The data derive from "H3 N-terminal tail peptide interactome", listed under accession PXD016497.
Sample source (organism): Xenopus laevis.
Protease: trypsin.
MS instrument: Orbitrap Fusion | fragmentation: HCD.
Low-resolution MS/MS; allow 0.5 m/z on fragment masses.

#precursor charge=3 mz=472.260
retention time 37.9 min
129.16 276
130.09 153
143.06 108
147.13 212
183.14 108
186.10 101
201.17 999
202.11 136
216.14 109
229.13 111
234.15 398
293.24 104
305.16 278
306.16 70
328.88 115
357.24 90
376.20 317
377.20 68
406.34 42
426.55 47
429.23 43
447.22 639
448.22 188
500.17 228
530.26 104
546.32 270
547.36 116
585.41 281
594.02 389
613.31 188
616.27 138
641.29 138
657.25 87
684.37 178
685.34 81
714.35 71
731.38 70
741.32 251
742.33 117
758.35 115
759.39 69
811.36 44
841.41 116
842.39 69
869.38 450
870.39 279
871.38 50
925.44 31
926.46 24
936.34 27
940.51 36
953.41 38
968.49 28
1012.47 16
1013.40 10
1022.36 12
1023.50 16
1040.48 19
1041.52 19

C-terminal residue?
Lysine, written K.

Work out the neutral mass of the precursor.
The calculation (m/z − 1.00728) × 3 returns 1413.758 Da.

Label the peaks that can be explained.
y1: 147.13
y2: 234.15
y3: 305.16
y4: 376.20
y5: 447.22
y6: 546.32
y8: 731.38
y12(2+): 594.02
b2: 229.13
b4: 500.17
b5: 613.31
b6: 684.37
b7: 741.32
b8: 869.38
b9: 968.49
y1-H2O: 129.16
y2-H2O: 216.14
y5-H2O: 429.23
y7-H2O(2+): 328.88
y8-NH3: 714.35
a2: 201.17
y4 M+1: 377.20
y5 M+1: 448.22
y6 M+1: 547.36
b6 M+1: 685.34
b7 M+1: 742.33
b8 M+1: 870.39

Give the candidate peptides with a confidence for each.
DLDRIAGQVAAASK (99%)

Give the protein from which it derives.
Small ribosomal subunit protein eS19 (XELAEV_18003966mg, A0AA97PYN5), residues 175 to 188 (shared; other genes: 1).